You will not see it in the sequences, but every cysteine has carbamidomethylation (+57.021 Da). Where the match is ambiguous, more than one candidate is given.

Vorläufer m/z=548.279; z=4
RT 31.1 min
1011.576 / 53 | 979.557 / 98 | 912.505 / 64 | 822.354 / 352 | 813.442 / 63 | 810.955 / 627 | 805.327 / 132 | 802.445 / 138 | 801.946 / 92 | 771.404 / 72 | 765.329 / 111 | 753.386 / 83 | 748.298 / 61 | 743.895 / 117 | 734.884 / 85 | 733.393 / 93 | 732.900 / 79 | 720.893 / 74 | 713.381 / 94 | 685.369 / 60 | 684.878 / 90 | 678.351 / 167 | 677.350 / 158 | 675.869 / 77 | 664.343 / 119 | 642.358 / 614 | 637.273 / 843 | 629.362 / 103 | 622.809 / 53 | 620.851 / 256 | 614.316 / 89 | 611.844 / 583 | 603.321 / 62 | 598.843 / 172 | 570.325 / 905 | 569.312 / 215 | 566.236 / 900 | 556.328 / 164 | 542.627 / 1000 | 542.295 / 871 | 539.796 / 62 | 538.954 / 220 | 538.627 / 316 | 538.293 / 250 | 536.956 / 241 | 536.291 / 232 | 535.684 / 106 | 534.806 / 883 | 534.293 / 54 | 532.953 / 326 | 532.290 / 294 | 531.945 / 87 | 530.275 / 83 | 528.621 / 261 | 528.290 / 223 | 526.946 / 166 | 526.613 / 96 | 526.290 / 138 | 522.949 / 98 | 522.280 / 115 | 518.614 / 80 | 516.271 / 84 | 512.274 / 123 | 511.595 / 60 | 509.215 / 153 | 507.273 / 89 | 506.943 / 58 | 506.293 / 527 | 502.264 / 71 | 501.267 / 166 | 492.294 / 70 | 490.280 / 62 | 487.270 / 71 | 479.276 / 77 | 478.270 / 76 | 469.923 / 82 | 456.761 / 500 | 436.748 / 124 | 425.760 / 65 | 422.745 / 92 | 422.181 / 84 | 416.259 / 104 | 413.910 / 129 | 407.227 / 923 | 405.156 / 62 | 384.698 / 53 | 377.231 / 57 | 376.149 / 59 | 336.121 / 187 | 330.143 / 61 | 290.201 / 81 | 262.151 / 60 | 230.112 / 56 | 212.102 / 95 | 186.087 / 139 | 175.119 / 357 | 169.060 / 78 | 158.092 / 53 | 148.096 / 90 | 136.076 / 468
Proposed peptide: (me2)-KDGNK(me2)VDVVGATQGQAGSCSR (about even); alternatively K(me2)DGNK(me2)VDVVGATQGQAGSCSR (less likely)
The peaks do not settle the modification site.
Protein: Eukaryotic translation initiation factor 4B (Eif4b, Q8BGD9); Location: 525-545
Explained peaks, assuming the first:
b16(3+) iso1	542.63
b7(2+)	407.23
b11(2+)	570.33
y5	566.24
b10(2+)	534.81
b16(3+)	542.30
y6	637.27
b12-H2O(2+)	611.84
b9(2+)	506.29
b8(2+)	456.76
y1	175.12
y8	822.35
b12(2+)	620.85
y4	509.22
int. QG	186.09
b10-NH3(2+)	526.29
y8-NH3	805.33
y7	765.33
int. TQ-H2O	212.10
b14(2+)	713.38
b13(2+)	684.88
y3	422.18
b15(3+)	518.61
b13-H2O(2+)	675.87
b8	912.51
b7	813.44
y3-NH3	405.16
y7-NH3	748.30
y2	262.15
int. TQ	230.11
y1-NH3	158.09
b9	1011.58

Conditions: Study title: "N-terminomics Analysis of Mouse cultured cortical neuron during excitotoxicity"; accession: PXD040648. Species: Mus musculus. Sample details: strain: C57BL/6; material: primary cortical neurons (embryonic, 7 days in vitro); medium: neurobasal medium with B27; extract: N-terminal peptide enrichment (TAILS); fraction: fraction 1. Digestion was done with trypsin. Tandem mass spectra were obtained on LTQ Orbitrap by means of HCD fragmentation.